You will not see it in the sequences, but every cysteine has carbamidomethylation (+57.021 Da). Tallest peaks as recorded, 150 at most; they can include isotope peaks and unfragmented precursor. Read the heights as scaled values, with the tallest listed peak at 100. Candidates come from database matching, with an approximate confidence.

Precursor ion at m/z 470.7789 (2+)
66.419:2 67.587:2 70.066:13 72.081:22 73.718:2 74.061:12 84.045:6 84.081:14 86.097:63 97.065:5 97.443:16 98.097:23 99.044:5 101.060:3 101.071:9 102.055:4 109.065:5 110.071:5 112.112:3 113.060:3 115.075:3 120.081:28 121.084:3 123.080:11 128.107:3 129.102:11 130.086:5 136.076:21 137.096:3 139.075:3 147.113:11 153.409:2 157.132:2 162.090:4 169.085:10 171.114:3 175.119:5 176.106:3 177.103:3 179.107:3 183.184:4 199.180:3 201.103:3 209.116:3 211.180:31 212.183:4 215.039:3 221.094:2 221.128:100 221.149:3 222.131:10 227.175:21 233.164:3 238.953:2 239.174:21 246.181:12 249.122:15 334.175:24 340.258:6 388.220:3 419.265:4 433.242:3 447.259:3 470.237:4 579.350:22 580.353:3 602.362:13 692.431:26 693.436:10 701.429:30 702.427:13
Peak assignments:
147.113 → y1
246.181 → y2
579.350 → y5
692.431 → y6
249.122 → b2
129.102 → y1-H2O
130.086 → y1-NH3
74.061 → a1
221.128 → a2
171.114 → LG internal
334.175 → LGY internal
433.242 → GYLV internal
447.259 → LGYL internal
72.081 → immonium V
84.081 → immonium K-NH3
86.097 → immonium L/I
120.081 → immonium F
136.076 → immonium Y
121.084 → immonium F 13C
222.131 → a2 13C
580.353 → y5 13C
693.436 → y6 13C
Putative peptide: TFLGYLVK
Confidence: 95%
Other contenders: none found
Theoretical neutral mass: 939.5430 Da | Mass error: +0.3 ppm | Cleavages seen: 4 of 7 | Protein match: Ectopic P granules protein 5 homolog (Epg5, Q80TA9) | Stretches of unproven order: T1-F2, G4-L6

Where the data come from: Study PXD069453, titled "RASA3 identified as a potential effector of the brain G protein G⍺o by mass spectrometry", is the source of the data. The specimen is from Mus musculus. Sample details: material: whole brain lysate immunoprecipitate; treatment: anti-Gαo IP, GDP; dose: 100 µM nucleotide; extract: gel plug in-gel tryptic digest. The enzyme used for digestion was trypsin. Instrument: Q Exactive Plus (fragmentation by HCD).